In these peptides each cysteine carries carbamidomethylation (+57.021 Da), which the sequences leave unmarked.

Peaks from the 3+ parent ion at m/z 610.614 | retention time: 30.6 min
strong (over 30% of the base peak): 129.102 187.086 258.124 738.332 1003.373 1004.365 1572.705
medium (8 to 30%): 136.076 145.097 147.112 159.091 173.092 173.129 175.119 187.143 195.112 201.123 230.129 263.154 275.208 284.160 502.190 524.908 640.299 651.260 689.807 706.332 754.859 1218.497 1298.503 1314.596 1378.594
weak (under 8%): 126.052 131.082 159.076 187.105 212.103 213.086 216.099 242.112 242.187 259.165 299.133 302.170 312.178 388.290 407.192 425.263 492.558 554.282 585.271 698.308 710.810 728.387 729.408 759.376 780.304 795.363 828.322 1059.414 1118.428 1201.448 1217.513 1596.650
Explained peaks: 147.112 (y1 +K); 275.208 (y2 +K); 388.290 (y3 +L); 1378.594 (y11); 689.807 (y11++); 738.332 (y12++ +P); 492.558 (y12+++); 1572.705 (y13 +P); 524.908 (y13+++); 258.124 (b2 +AW); 129.102 (y1-H2O); 729.408 (y6-CH4SO); 1314.596 (y11-CH4SO); 706.332 (y12-CH4SO++); 230.129 (a2); 407.192 (internal PPPD); 651.260 (internal PPPDED); 159.091 (immonium W)
What it could be:
#1 AWPPPDEDEM[Oxidation]EELKK, good, 90%
Mods: oxidation on M10; Elemental formula: C80H120N18O29S; Calculated mass: 1828.8189 Da; Share of listed intensity explained: 42%; Backbone bonds with an ion: 6 of 14; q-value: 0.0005; Protein: Alpha/beta hydrolase fold-3 domain-containing protein (SMACR_03885, A0A8S8ZKD8); Protein positions: 282-296; Organism: Sordaria macrospora

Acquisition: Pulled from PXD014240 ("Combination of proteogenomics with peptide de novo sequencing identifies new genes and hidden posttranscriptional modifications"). This one is from Sordaria macrospora. Sample details: strain: R19027 (wild type); genotype: wild type; genome: PRJNA391581; material: mycelium; time: 7 days; medium: BMM liquid medium; method: trypsin digestion, pH 8. Cleavage enzyme: trypsin.